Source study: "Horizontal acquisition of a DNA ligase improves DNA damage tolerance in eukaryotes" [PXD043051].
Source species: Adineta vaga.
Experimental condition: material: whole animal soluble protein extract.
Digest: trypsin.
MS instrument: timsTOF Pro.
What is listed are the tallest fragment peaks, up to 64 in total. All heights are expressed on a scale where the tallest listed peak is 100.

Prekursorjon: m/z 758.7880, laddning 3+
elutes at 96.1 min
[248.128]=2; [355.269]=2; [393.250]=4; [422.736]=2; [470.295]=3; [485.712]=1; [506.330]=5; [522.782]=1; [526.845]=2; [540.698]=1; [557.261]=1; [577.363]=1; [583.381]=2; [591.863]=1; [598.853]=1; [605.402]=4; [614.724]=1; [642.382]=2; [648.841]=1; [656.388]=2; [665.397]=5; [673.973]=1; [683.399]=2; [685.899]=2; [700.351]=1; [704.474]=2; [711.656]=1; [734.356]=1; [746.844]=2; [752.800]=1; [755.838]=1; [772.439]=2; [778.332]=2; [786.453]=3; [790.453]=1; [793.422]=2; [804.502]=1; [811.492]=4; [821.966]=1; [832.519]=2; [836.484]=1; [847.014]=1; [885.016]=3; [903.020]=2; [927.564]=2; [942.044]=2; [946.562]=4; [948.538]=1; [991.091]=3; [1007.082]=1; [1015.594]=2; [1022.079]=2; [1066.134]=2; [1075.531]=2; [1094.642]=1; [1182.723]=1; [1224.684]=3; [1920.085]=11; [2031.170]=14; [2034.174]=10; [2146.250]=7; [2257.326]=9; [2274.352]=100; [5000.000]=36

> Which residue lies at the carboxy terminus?
Residue: lysine (K).

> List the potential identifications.
KLIDLLDKLEFNQVVIFVK
Conf.: 0.99

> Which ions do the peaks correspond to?
b3 355.27, y3 393.25, b4 470.30, y4 506.33, b9 2+ 526.85, b5 583.38, y5 605.40, b11-NH3 2+ 656.39, y6 704.47, b7 811.49, y7 832.52, b15 2+ 885.02, y15 2+ 903.02, y8 946.56, y16 1920.09, y18 2146.25, precursor 2274.35

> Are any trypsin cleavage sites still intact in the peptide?
Cleavage did not occur after K1 and K8; the total is 2.

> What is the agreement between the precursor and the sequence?
With a calculated m/z of 758.7872, the error comes to +1.0 ppm.